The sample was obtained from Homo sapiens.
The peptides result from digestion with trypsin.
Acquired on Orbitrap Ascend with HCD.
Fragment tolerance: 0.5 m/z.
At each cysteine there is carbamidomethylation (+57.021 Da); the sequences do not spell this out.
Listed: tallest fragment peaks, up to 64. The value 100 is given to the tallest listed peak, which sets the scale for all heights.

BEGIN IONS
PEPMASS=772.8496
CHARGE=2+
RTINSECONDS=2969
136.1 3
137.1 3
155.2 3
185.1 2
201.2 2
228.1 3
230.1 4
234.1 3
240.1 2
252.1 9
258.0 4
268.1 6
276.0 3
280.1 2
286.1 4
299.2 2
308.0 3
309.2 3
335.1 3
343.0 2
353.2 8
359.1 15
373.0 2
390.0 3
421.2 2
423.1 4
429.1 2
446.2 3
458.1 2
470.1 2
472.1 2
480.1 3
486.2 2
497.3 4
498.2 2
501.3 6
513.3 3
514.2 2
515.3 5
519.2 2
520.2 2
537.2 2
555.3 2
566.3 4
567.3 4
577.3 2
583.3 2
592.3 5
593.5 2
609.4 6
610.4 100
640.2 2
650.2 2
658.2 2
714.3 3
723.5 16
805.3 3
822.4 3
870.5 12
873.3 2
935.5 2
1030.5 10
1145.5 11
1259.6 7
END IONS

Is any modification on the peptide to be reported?
Yes, this peptide has a heavy SILAC label on K13.

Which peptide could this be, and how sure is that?
1. GDLNDCFIPCTPK(+8) (0.99)

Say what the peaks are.
137.1 (y1-18), 155.2 (y1), 234.1 (y2-18), 252.1 (y2), 268.1 (b3-18), 286.1 (b3), 335.1 (y3-18), 353.2 (y3), 497.3 (b5-18), 513.3 (y4), 514.2 (y4 M+1), 515.3 (b5), 592.3 (y5-18), 593.5 (y5-18 M+1), 610.4 (y5), 658.2 (b6-17), 723.5 (y6), 805.3 (b7-17), 822.4 (b7), 870.5 (y7), 935.5 (b8), 1030.5 (y8), 1145.5 (y9), 1259.6 (y10)

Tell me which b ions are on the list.
b3, b5, b7 and b8.

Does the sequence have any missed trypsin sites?
No missed cleavages.